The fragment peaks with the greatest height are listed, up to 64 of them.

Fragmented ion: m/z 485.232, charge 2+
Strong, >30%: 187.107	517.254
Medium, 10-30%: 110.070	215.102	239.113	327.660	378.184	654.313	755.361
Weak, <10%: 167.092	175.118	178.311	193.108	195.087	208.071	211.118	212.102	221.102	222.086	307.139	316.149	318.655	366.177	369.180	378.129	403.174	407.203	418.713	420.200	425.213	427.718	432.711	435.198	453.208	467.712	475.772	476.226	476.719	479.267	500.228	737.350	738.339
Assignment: DVTHPNMR (99%)
Modifications: none
Elemental formula: C39H64N14O13S
Theoretical neutral mass: 968.4498 Da
Share of listed intensity explained: 93%
Backbone bonds with an ion: 6 of 7
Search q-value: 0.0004
Measured neutral mass: 968.449 Da
Order taken from the database: N6-M7
Peak identities: 110.070 [immonium H]; 175.118 [y1]; 187.107 [a2]; 211.118 [internal TH-CO]; 212.102 [internal PN]; 215.102 [b2]; 221.102 [internal TH-H2O]; 239.113 [internal TH]; 316.149 [b3]; 327.660 [y5++]; 369.180 [y6-H2O++]; 378.184 [y6++]; 403.174 [y3-NH3]; 418.713 [y7-H2O++]; 420.200 [y3]; 425.213 [a4]; 427.718 [y7++]; 435.198 [b4-H2O]; 453.208 [b4]; 476.226 [prec-H2O++]; 476.719 [prec-NH3++]; 500.228 [y4-NH3]; 517.254 [y4]; 654.313 [y5]; 737.350 [y6-H2O]; 738.339 [y6-NH3]; 755.361 [y6]

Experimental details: Species listed for the study: Yarrowia lipolytica and Rhodotorula toruloides. Recorded for this sample: strain: IFO0880; material: cells; method: label-free data-dependent acquisition, Orbitrap Fusion Lumos. For digestion, trypsin was used. The peptide ions were fragmented by HCD.